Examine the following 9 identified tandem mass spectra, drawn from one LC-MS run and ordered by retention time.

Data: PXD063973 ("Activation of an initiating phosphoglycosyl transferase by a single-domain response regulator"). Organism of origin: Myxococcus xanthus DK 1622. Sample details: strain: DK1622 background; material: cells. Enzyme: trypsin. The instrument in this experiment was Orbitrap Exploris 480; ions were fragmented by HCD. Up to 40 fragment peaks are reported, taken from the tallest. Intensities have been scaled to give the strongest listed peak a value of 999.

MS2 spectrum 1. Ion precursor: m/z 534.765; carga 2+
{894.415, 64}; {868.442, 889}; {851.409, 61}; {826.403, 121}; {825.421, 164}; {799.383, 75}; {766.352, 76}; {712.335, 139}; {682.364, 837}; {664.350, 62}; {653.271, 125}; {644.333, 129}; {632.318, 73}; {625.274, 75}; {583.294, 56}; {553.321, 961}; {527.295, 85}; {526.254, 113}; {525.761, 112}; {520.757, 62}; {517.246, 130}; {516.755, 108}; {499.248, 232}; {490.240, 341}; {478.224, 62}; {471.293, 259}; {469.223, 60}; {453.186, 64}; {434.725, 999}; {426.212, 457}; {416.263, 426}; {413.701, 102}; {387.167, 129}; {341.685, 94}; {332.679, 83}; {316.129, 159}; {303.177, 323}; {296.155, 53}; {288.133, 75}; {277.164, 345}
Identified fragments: {"y6++": 434.725, "y4": 553.321, "y6": 868.442, "y5": 682.364, "y6-NH3++": 426.212, "y3": 416.263, "y4++": 277.164, "y7-H2O++": 490.240, "y2": 303.177, "y7++": 499.248, "EW internal": 316.129, "b3": 387.167, "b5": 653.271, "precursor-NH3++": 526.254, "precursor-H2O++": 525.761, "y5++": 341.685, "y5-H2O++": 332.679, "b6": 766.352, "a5": 625.274, "EW-CO internal": 288.133, "WEH internal": 453.186, "b7": 894.415, "y5-H2O": 664.350, "y6-NH3": 851.409}
Proposed peptide: AEWEHIQR, near certain
Theoretical neutral mass: 1067.5148 Da
Bonds covered: 7 of 7
Observed mass: 1067.515 Da

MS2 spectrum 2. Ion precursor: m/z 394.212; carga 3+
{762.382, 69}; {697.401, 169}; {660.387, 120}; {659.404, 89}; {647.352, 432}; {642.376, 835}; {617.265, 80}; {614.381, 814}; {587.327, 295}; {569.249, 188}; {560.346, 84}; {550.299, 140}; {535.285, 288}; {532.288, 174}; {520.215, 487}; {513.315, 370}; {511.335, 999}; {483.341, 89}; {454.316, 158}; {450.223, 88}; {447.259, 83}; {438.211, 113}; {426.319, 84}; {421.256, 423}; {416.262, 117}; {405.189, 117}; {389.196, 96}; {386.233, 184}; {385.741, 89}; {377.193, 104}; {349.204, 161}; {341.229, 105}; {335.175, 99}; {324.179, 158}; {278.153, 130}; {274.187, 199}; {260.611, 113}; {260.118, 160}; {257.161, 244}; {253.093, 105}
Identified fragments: {"y5": 513.315, "y5++": 257.161, "y2": 274.187, "b6": 569.249, "y4": 416.262, "b5": 438.211}
Proposed peptide: HATGAMVPAAVR, very likely
Theoretical neutral mass: 1179.6183 Da
Bonds covered: 5 of 11
Observed mass: 1179.614 Da
Further peaks fit a co-eluting peptide: RIALGMK, charge 2, m/z 394.74; its peaks: y2 278.153, y3 335.175, b3 341.229, b4 454.316, b5 511.335, b6 642.376

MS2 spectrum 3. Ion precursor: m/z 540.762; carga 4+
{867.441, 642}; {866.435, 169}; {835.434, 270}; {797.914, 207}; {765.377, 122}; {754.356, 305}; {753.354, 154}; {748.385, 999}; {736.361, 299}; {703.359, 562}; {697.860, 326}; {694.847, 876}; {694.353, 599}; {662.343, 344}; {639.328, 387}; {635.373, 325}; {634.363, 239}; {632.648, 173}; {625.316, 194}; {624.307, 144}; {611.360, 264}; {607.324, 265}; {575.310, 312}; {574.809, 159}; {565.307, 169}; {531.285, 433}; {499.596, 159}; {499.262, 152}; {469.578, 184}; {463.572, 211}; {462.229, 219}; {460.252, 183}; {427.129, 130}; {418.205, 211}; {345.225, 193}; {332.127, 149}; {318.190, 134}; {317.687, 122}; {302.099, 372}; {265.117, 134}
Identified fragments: {"y14++": 748.385, "DDA internal": 302.099, "y12++": 662.343, "y13++": 697.860, "y15++": 797.914, "y11-NH3++": 625.316, "y18+++": 632.648, "y10++": 565.307, "y14+++ M+1": 499.596, "y14+++": 499.262, "b2": 265.117}
Proposed peptide: TYDDAVTAGHGAALLDEERR, very likely
Theoretical neutral mass: 2159.0243 Da
Bonds covered: 6 of 19
Observed mass: 2159.019 Da
Further peaks fit a co-eluting peptide: TLQEGQKVEFEVGR, charge 3, m/z 540.62; its peaks: y4 460.252, y5 607.324, y6 736.361, y7 835.434

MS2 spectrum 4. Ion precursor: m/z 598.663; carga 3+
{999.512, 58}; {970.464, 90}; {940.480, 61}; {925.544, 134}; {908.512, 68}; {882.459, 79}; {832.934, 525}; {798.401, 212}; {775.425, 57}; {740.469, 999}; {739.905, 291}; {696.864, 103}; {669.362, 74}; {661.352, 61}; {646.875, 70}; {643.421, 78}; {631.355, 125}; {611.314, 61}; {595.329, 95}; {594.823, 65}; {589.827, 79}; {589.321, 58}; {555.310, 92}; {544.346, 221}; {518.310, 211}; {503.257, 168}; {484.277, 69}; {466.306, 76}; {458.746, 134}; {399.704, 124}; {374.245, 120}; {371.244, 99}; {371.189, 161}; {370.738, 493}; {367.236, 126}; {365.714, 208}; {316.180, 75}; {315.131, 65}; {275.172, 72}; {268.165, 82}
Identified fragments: {"y7": 740.469, "y7++": 370.738, "y5": 544.346, "b7": 798.401, "b3": 371.189, "y9": 925.544, "PVAV internal": 367.236, "y3": 374.245, "b5": 555.310, "PVA internal": 268.165, "y6": 643.421, "PVAVV internal": 466.306, "b6": 669.362, "y2": 275.172, "b4": 484.277, "y9-NH3": 908.512, "ANE internal": 315.131}
Proposed peptide: IEQLANEAGQPVAVVQK, near certain
Theoretical neutral mass: 1792.9683 Da
Bonds covered: 11 of 16
Observed mass: 1792.967 Da

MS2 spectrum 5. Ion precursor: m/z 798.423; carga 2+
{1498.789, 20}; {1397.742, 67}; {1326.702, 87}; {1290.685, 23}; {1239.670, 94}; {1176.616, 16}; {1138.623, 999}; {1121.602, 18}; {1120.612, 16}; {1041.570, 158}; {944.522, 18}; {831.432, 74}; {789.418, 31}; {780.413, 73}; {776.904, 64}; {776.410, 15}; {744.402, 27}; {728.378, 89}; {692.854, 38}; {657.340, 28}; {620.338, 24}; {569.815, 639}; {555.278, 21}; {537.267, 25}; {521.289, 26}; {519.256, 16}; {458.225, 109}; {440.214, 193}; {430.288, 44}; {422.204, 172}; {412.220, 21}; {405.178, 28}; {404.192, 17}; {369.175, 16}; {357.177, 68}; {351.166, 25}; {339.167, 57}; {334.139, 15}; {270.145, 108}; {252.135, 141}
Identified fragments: {"y11": 1138.623, "y11++": 569.815, "b5-H2O": 440.214, "y10": 1041.570, "b3-H2O": 252.135, "b5": 458.225, "b3": 270.145, "y12": 1239.670, "y13": 1326.702, "y8": 831.432, "b4": 357.177, "y14": 1397.742, "b4-H2O": 339.167, "precursor-H2O++": 789.418, "y7": 744.402, "y10++": 521.289, "b6-H2O": 537.267, "y12++": 620.338, "b6": 555.278, "y15": 1498.789, "y9": 944.522, "y11-NH3": 1121.602, "y11-H2O": 1120.612}
Proposed peptide: PTASTPPISAQDALAR, near certain
Theoretical neutral mass: 1594.8315 Da
Bonds covered: 9 of 15
Observed mass: 1594.831 Da

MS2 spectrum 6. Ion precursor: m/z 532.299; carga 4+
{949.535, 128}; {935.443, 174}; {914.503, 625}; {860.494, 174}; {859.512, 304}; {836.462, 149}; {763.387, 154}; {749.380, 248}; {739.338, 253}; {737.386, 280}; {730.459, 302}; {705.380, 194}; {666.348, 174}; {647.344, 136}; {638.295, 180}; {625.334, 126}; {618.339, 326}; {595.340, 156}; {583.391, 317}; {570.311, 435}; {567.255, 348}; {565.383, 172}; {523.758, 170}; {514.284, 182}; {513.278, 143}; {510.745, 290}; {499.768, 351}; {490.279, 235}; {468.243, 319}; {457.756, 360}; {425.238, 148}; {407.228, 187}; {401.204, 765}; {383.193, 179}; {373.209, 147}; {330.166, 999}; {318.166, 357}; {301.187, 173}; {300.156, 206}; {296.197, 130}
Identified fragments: {"LSE internal": 330.166, "LSEA internal": 401.204, "y9": 914.503, "y11++": 570.311, "y9++": 457.756, "b5": 583.391, "b6": 730.459, "b5-H2O": 565.383, "y14-H2O++": 763.387, "y6": 647.344, "y12-H2O++": 625.334}
Proposed peptide: RVIITFEQPQPGLSEAGKR, very likely
Theoretical neutral mass: 2125.1644 Da
Bonds covered: 5 of 18
Observed mass: 2125.167 Da

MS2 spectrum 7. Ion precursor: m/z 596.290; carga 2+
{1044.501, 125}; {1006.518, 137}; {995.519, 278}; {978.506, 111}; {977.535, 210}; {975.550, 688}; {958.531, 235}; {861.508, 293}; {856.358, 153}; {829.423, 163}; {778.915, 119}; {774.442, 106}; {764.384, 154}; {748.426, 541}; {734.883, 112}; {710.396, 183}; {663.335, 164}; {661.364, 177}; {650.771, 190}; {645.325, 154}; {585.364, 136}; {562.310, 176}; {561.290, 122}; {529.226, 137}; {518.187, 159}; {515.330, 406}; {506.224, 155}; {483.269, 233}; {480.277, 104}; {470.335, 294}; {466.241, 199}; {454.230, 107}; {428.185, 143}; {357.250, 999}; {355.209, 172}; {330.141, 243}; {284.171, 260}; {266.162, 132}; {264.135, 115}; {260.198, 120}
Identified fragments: {"y7": 829.423, "y9": 1044.501, "y4": 454.230}
Proposed peptide: FSQDLFSYGK, very likely
Theoretical neutral mass: 1190.5608 Da
Bonds covered: 3 of 9
Observed mass: 1190.565 Da
Further peaks fit a co-eluting peptide: SQNLYDIPLK, charge 2, m/z 595.82; its peaks: y2 260.198, b3 330.141, y3 357.250, y4 470.335, y5 585.364, y6 748.426, y7 861.508, y8 975.550

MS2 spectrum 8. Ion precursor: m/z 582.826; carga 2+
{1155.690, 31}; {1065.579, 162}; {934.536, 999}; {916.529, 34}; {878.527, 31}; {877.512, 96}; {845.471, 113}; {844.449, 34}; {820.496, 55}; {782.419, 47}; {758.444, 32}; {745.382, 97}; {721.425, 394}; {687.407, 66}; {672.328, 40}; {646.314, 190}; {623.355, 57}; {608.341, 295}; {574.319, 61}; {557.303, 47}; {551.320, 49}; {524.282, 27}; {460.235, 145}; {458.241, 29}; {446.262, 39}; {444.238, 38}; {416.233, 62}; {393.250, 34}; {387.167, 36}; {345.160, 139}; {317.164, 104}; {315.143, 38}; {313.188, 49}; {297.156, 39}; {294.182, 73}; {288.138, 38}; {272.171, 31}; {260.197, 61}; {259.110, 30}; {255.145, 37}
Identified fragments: {"y10": 934.536, "y7": 721.425, "y6": 608.341, "y11": 1065.579, "b4": 345.160, "a4": 317.164, "y9": 877.512, "y2": 294.182, "precursor-NH3++": 574.319, "y8": 820.496, "y5": 551.320, "b3": 288.138, "y10-H2O": 916.529, "y3": 393.250, "y11-H2O++": 524.282}
Proposed peptide: VMGGVLGGTVFK, near certain
Theoretical neutral mass: 1163.6373 Da
Bonds covered: 9 of 11
Observed mass: 1163.637 Da
Further peaks fit a co-eluting peptide: EFQGKPLVSALQADLK, charge 3, m/z 581.99; its peaks: y2 260.197, y4 446.262, y6 687.407, y7 758.444, y8 845.471

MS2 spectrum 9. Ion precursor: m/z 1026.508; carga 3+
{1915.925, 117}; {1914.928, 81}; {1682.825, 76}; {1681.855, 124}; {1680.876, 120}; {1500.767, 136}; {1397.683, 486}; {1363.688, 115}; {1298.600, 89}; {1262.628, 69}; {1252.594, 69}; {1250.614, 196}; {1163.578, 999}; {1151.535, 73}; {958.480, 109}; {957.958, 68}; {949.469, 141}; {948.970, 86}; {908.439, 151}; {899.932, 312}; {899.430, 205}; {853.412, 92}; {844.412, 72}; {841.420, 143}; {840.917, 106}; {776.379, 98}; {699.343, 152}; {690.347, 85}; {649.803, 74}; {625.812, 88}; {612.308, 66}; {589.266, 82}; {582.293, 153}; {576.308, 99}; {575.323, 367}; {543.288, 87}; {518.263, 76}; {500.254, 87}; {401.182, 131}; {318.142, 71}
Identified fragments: {"y10": 1163.578, "b14": 1397.683, "y5": 575.323, "b18-NH3++": 899.932, "b18-H2O++": 899.430, "b13": 1250.614, "y10++": 582.293, "b14++": 699.343, "b18++": 908.439, "y15++ M+1": 841.420, "b19-NH3++": 949.469, "b19 M+1": 1915.925, "y12": 1363.688, "y15++": 840.917, "b16++": 776.379, "y7": 853.412, "b13++": 625.812, "b19-H2O++": 948.970, "y6": 690.347, "b19": 1914.928, "PGYTV internal": 518.263, "b12": 1151.535, "PGY internal": 318.142, "y11": 1262.628, "b19++": 957.958}
Proposed peptide: VPGGPNVRDDSGVFPGYTVPNVYDPMISK, very likely
Theoretical neutral mass: 3076.4964 Da
Bonds covered: 10 of 28
Observed mass: 3076.502 Da